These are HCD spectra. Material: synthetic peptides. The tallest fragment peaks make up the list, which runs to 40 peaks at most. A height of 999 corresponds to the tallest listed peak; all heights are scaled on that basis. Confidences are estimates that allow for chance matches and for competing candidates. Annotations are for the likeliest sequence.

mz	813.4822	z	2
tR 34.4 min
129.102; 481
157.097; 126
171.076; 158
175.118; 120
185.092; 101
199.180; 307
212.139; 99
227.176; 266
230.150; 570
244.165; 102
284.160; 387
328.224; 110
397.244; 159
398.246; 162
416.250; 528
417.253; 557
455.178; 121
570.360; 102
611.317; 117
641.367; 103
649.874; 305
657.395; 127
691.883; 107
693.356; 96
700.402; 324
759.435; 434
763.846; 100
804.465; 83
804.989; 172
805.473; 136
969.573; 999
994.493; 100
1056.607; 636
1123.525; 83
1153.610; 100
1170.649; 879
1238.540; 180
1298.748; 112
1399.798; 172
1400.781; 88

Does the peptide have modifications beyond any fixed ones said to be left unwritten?
No.

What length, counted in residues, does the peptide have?
It contains 15 residues.

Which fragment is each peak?
175.118: y1 | 759.435: y7 | 969.573: y9 | 1056.607: y10 | 1170.649: y11 | 1298.748: y12 | 649.874: y12^2+ | 1399.798: y13 | 700.402: y13^2+ | 227.176: b2 | 328.224: b3 | 570.360: b5 | 657.395: b6 | 1153.610: y11-NH3 | 641.367: y12-NH3^2+ | 691.883: y13-NH3^2+ | 199.180: a2 | 804.465: parent-H2O^2+ | 157.097: int SP-CO | 185.092: int SP | 212.139: int TK-H2O | 230.150: int TK

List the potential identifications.
IITKNSPLPSSIISR (0.99)

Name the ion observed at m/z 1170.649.
m/z 1170.649 represents y11, namely the last 11 residues (NSPLPSSIISR), charge 1+.

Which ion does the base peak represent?
m/z 969.573 is assigned as y9, that is, the last 9 residues (PLPSSIISR), charge 1+.